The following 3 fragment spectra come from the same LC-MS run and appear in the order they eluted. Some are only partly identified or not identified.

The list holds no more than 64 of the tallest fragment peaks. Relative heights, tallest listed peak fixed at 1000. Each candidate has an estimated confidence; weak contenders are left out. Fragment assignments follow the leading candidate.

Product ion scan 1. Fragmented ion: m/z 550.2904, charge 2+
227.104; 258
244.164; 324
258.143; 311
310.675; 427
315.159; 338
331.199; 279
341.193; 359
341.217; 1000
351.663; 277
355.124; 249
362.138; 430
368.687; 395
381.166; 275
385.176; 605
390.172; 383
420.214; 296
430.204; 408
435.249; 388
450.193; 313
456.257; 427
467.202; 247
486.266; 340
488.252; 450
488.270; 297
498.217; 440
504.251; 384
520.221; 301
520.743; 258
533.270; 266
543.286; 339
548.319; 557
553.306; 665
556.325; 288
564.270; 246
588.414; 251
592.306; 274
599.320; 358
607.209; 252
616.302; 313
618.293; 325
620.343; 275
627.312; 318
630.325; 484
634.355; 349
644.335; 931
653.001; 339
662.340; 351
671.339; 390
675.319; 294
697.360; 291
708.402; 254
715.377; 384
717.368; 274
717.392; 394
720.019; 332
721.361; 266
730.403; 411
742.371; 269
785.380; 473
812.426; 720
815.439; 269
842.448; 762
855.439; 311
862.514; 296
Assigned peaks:
y2 +PK 244.164
y5 +AGN 486.266
y6 +G 543.286
b8 742.371
Leading candidate: ISNELGAGNPK
Conf.: 0.50

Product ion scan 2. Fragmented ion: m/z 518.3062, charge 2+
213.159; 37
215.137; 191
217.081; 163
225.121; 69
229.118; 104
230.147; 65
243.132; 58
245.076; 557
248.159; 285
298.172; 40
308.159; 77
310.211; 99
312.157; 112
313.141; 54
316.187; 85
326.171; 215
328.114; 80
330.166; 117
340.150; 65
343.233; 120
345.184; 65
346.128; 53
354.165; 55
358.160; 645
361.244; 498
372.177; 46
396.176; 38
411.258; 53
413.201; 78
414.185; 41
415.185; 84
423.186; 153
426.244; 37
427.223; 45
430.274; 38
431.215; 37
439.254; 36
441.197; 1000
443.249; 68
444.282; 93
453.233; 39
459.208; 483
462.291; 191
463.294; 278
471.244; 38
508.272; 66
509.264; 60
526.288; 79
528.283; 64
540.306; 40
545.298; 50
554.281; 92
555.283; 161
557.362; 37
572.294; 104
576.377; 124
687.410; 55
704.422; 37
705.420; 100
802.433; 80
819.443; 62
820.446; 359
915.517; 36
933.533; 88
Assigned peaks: no assignments
Leading candidate: unidentified

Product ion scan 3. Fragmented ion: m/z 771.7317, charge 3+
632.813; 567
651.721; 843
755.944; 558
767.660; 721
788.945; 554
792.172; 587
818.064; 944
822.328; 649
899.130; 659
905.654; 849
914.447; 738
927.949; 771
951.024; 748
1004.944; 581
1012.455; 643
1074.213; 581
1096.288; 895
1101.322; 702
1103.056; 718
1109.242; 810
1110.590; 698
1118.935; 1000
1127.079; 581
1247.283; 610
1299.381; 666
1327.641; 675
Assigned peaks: no assignments
Leading candidate: unknown

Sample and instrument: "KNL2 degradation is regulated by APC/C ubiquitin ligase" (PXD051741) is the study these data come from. The sample was obtained from Arabidopsis thaliana. The proteins were cleaved with trypsin. Instrument of acquisition: maXis.